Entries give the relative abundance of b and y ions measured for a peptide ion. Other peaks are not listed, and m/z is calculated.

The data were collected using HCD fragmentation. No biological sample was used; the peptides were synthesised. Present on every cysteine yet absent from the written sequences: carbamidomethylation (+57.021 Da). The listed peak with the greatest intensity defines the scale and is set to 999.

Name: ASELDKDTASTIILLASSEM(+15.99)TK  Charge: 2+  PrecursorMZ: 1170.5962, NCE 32
[248.160,134] "y2"|[288.119,539] "b3"|[395.196,295] "y3"|[401.203,235] "b4"|[516.230,226] "b5"|[524.238,157] "y4"|[611.271,342] "y5"|[644.325,272] "b6"|
[698.303,679] "y6"|[759.352,600] "b7"|[769.340,999] "y7"|[860.400,301] "b8"|[882.424,429] "y8"|[970.498,165] "y18^2"|[995.508,234] "y9"|[1027.040,174] "y19^2"|
[1108.592,467] "y10"|[1232.600,162] "b12"|[1322.724,219] "y12"|[1409.756,313] "y13"|[1458.769,156] "b14"|[1571.853,266] "b15"|[1581.840,176] "y15"

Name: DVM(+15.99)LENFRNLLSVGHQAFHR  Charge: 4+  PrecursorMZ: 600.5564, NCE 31
[175.119,161] "y1"|[215.103,253] "b2"|[312.178,29] "y2"|[329.675,23] "y5^2"|[362.138,200] "b3"|[398.204,104] "y6^2"|[426.715,107] "y7^2"|[459.246,66] "y3"|
[476.249,49] "y8^2"|[512.283,26] "y13^3"|[519.765,136] "y9^2"|[530.283,132] "y4"|[561.306,70] "y14^3"|[576.307,88] "y10^2"|[581.294,19] "b15^3"|[599.320,158] "y15^3"|
[642.334,421] "y16^3"|[658.342,163] "y5"|[680.029,759] "y17^3"|[729.041,999] "y18^3"|[774.398,21] "b13^2"|[795.401,81] "y6"|[852.422,114] "y7"|[962.998,31] "y16^2"|
[1038.523,52] "y9"

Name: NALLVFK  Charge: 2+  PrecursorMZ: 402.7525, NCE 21
[147.113,71] "y1"|[186.087,421] "b2"|[253.670,12] "y4^2"|[294.181,232] "y2"|[299.171,192] "b3"|[310.213,33] "y5^2"|[345.731,23] "y6^2"|[393.250,280] "y3"|
[412.255,35] "b4"|[506.334,614] "y4"|[511.324,13] "b5"|[619.418,999] "y5"|[658.392,3] "b6"|[690.455,223] "y6"

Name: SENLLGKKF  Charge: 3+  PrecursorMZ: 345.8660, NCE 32
[166.086,267] "y1"|[217.082,490] "b2"|[240.152,52] "y4^2"|[294.181,999] "y2"|[296.694,105] "y5^2"|[331.125,438] "b3"|[353.237,57] "y6^2"|[410.258,32] "y7^2"|
[422.276,174] "y3"|[444.209,51] "b4"|[479.298,669] "y4"|[592.382,480] "y5"|[705.466,84] "y6"

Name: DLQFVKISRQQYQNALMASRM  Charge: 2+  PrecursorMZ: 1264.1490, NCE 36
[229.118,367] "b2"|[306.159,59] "y2"|[357.177,999] "b3"|[393.191,83] "y3"|[464.229,168] "y4"|[504.245,424] "b4"|[595.269,66] "y5"|[603.314,91] "b5"|
[708.353,66] "y6"|[779.390,37] "y7"|[844.493,103] "b7"|[874.958,46] "b14^2"|[893.433,39] "y8"|[910.476,43] "b15^2"|[1087.626,43] "b9"

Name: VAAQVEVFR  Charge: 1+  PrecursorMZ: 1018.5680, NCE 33
[171.113,209] "b2"|[175.119,957] "y1"|[242.150,182] "b3"|[322.187,253] "y2"|[370.208,999] "b4"|[421.256,596] "y3"|[469.277,359] "b5"|[550.298,114] "y4"|
[598.320,669] "b6"|[649.367,120] "y5"|[697.388,191] "b7"|[844.456,49] "b8"|[848.462,54] "y7"